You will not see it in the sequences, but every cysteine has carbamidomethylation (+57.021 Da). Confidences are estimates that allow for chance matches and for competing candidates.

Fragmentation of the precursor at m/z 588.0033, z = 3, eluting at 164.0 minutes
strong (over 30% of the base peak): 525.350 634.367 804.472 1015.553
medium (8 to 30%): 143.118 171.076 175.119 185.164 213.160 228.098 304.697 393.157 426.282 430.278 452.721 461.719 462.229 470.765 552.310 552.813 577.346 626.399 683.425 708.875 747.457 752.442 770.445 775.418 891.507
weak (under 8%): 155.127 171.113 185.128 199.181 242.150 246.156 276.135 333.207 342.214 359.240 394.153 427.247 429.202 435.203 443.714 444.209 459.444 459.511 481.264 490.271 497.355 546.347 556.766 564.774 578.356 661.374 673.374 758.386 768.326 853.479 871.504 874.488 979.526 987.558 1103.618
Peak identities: 175.119 -> y1 +R | 246.156 -> y2 +A | 359.240 -> y3 +I | 430.278 -> y4 +A | 577.346 -> y5 +F | 634.367 -> y6 +G | 747.457 -> y7 +I | 804.472 -> y8 +G | 891.507 -> y9 +S | 426.282 -> b4 | 525.350 -> b5 +V | 626.399 -> b6 +T | 683.425 -> b7 +G | 342.214 -> b7²⁺ | 770.445 -> b8 +S | 871.504 -> b9 +T | 1015.553 -> b11 +SG | 304.697 -> b6-H2O²⁺ | 333.207 -> b7-H2O²⁺ | 752.442 -> b8-H2O | 427.247 -> b9-H2O²⁺ | 470.765 -> b10-H2O²⁺ | 497.355 -> a5 | 987.558 -> a11 | 143.118 -> internal-VA-CO | 171.113 -> internal-VA | 185.128 -> internal-AI | 276.135 -> internal-GFA
Peptide call: RVAVVTGSTSGIGFAIAR
Reliability: firm, 99%
Mods: none
Formula: C77H132N24O23
Monoisotopic mass: 1760.9897 Da
Precursor mass error: -0.9 ppm
Explained intensity: 63%
Cleavages seen: 14 of 17
Protein: Dehydrogenase/reductase SDR family member 2, mitochondrial (DHRS2, Q13268)
Residues: 37-54
Neutral mass: 1760.988 Da
Order not fixed by the main ion series: R1-V4

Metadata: Sample origin: Homo sapiens. The sample: strain: U2OS; material: whole cell lysate; method: SILAC (light vs heavy arginine), Q Exactive Top10 DDA. The fragmentation method was HCD.